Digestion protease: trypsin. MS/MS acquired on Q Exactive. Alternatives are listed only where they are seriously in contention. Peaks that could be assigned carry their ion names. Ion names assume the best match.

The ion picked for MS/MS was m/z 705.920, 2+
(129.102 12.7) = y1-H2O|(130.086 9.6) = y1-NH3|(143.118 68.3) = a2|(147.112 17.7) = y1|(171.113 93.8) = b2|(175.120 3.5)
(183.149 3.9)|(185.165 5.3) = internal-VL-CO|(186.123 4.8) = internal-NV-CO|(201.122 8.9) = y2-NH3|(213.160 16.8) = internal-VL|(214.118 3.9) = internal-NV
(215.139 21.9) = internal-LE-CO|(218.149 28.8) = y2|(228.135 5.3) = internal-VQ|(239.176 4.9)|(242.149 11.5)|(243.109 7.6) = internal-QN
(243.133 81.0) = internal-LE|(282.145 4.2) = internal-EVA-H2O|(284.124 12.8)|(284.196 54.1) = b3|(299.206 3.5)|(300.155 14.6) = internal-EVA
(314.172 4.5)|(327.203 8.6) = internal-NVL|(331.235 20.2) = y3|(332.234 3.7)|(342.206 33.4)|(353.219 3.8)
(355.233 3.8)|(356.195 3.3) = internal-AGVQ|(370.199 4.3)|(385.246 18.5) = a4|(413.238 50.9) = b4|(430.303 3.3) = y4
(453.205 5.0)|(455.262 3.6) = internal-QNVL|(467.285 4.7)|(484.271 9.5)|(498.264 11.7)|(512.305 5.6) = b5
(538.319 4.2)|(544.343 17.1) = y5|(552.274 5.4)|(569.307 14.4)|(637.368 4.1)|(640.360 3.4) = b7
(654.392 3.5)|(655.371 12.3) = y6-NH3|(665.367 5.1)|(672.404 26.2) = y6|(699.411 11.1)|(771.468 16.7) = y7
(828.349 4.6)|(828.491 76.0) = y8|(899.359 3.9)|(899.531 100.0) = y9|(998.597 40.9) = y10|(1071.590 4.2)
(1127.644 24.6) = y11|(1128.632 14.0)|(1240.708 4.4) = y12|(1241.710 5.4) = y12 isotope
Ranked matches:
- AVLEVAGVQNVLAK	99%
Chemical formula: C63H111N17O19
Explained intensity: 82%
Bond coverage: 12 of 13
Neutral mass: 1409.825 Da
Order not fixed by the main ion series: A1-V2